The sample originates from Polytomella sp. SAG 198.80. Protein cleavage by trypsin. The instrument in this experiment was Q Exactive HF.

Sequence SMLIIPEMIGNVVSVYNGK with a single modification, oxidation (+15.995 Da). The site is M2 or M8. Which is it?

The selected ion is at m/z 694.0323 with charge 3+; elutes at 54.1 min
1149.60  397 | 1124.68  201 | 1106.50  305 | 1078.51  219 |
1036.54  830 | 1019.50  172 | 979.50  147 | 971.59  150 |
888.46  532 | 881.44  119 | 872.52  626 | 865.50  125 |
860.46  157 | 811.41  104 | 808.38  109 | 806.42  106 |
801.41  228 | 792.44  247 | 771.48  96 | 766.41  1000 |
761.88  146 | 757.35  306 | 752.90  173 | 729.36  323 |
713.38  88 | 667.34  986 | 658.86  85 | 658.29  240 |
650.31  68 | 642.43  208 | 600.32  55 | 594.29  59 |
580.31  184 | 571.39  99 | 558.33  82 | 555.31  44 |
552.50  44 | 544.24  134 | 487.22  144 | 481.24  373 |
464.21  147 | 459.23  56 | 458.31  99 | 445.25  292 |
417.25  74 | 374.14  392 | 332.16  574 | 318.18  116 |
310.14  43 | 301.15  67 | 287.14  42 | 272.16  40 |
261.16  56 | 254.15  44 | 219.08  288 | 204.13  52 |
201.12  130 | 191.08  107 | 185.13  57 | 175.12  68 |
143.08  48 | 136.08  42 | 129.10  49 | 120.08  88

The residue carrying it is M8: SMLIIPEM[Oxidation]IGNVVSVYNGK. For b2 at 219.08, b3 at 332.16 and b4 at 445.25, M8 gives a match and placement on M2 gives none.

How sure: secure
Interpreted peaks: {"y1-H2O": 129.10, "imm Y": 136.08, "a2": 191.08, "y2": 204.13, "b2": 219.08, "y3-NH3": 301.15, "y3": 318.18, "b3": 332.16, "int. PEM[Oxidation]": 374.14, "a4": 417.25, "b4": 445.25, "y4-NH3": 464.21, "y4": 481.24, "int. IPEM[Oxidation]": 487.22, "int. PEM[Oxidation]IG": 544.24, "b5": 558.33, "y5": 580.31, "y6-NH3": 650.31, "int. PEM[Oxidation]IGN": 658.29, "y6": 667.34, "y14^2+": 761.88, "y7": 766.41, "y10": 1036.54}